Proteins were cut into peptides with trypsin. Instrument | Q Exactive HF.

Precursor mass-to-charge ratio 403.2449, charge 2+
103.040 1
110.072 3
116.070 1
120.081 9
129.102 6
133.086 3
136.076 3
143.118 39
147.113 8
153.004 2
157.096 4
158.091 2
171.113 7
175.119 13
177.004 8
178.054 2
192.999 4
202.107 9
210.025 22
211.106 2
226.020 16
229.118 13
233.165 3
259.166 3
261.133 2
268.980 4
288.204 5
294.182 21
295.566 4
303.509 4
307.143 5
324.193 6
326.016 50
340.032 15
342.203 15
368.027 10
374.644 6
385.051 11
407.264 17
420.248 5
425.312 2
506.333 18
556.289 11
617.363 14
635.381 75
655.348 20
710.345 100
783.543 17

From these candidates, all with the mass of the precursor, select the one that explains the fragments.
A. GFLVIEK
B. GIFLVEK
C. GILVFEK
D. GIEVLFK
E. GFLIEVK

D, which is GIEVLFK. Compare the matched b and y ions: 1 for A, 3 for B, 3 for C, 6 for D and 1 for E.

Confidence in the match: 0.99
Ion assignments: 147.113 y1; 294.182 y2; 407.264 y3; 506.333 y4; 635.381 y5; 171.113 b2; 129.102 y1-H2O; 617.363 y5-H2O; 143.118 a2; 324.193 IEV-H2O internal; 342.203 IEV internal; 120.081 imm. F